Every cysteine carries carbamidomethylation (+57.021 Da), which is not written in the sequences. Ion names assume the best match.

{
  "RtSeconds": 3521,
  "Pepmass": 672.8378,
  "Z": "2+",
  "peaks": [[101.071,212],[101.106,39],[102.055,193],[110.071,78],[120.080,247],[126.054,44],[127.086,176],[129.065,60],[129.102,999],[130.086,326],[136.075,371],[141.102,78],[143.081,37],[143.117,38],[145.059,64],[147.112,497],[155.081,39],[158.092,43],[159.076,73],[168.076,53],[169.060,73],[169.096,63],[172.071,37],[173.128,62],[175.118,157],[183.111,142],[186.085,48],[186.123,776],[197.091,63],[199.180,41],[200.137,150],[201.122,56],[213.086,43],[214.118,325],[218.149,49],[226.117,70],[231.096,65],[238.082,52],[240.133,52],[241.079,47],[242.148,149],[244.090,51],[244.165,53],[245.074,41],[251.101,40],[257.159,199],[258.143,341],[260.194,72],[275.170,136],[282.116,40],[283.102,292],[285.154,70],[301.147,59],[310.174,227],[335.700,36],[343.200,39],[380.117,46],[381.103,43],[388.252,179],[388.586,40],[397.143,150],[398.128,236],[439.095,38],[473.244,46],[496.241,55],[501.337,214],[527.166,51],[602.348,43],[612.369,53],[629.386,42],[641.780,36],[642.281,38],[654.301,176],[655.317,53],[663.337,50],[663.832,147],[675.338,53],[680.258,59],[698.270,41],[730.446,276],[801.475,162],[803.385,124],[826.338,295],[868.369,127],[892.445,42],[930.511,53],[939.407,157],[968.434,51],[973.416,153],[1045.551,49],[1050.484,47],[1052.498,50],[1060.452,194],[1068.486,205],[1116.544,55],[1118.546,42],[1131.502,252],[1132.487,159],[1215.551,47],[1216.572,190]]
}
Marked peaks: 101.071 = a1, 101.106 = imm(K), 102.055 = imm(E), 129.102 = y1-H2O, 130.086 = y1-NH3, 147.112 = y1, 158.092 = a2, 168.076 = b2-H2O, 169.060 = b2-NH3, 186.085 = b2, 257.159 = y2-H2O, 258.143 = y2-NH3, 275.170 = y2, 282.116 = b3-H2O, 283.102 = b3-NH3, 301.147 = int(ATQ), 388.252 = y3, 397.143 = b4-H2O, 398.128 = b4-NH3, 501.337 = y4, 527.166 = b5-NH3, 612.369 = y5-NH3, 629.386 = y5, 663.832 = precursor-H2O 2+, 698.270 = b7-H2O, 730.446 = y6, 801.475 = y7, 826.338 = b8-H2O, 930.511 = y8, 939.407 = b9-H2O, 1045.551 = y9, 1052.498 = b10-H2O
Proposed sequence: QGNDEATQLLQK - confident
Modifications: none
Elemental formula: C55H93N17O22
Mass error: -5.2 ppm
Bond coverage: 10 of 11
Source protein: WFS1 (MEDL_56343, A0A8S3UPR6)
Position in protein: 53-64
Protein's organism: Mytilus edulis
Measured neutral mass: 1343.661 Da
Order taken from the database: Q1-G2

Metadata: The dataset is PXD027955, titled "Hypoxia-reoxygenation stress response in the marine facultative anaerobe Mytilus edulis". Organism(s): Mytilus edulis. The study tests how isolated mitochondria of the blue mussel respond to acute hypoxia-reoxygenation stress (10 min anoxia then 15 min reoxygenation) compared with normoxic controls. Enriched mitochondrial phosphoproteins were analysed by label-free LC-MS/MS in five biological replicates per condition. Conditions of this sample: material: digestive gland mitochondria; extract: phosphoprotein enrichment; treatment: hypoxia-reoxygenation (10 min anoxia, 15 min reoxygenation). The digestion used trypsin. Instrument for these spectra: Q Exactive.